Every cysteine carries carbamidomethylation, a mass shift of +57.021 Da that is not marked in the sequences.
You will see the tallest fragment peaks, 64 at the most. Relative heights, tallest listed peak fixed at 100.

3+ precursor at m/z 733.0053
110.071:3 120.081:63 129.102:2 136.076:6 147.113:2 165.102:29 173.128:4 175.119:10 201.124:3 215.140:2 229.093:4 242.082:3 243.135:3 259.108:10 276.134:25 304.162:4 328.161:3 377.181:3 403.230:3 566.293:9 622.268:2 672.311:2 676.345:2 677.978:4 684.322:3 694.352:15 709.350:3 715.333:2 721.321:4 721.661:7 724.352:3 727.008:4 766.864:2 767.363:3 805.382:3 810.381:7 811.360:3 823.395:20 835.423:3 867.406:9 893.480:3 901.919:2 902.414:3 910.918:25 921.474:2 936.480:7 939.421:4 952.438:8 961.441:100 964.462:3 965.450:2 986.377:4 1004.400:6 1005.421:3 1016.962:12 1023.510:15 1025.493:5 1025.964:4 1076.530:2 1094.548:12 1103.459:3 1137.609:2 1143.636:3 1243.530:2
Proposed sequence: FQTSNSDTTVASLEQYVER with a sodium ion in place of a proton (+21.982 Da); the site is not settled (good, 90%)
Identified fragments: y1 at 175.119 | y2 at 304.162 | y3 at 403.230 | y4 at 566.293 | y5 at 694.352 | y6 at 823.395 | y7 at 936.480 | y8 at 1023.510 | y9 at 1094.548 | y13++ at 766.864 | y14++ at 810.381 | y15++ at 867.406 | y16++ at 910.918 | y17++ at 961.441 | b2 at 276.134 | b3 at 377.181 | b9 at 1004.400 | b10 at 1103.459 | y5-H2O at 676.345 | y6-H2O at 805.382 | y9-H2O at 1076.530 | y16-H2O++ at 901.919 | y17-H2O++ at 952.438 | y18-NH3++ at 1016.962 | b2-NH3 at 259.108 | b9-H2O at 986.377 | b12-H2O at 1243.530 | parent-H2O+++ at 727.008 | int TV-CO at 173.128 | int TV at 201.124 | int LE-CO at 215.140 | int LE at 243.135 | imm F at 120.081 | imm Y at 136.076 | y13++ 13C at 767.363 | y16-H2O++ 13C at 902.414

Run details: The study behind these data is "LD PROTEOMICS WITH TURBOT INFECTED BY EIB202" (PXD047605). The sample was sourced from Scophthalmus maximus. Digestion was done with trypsin. Recorded with HCD fragmentation (instrument: Q Exactive HF).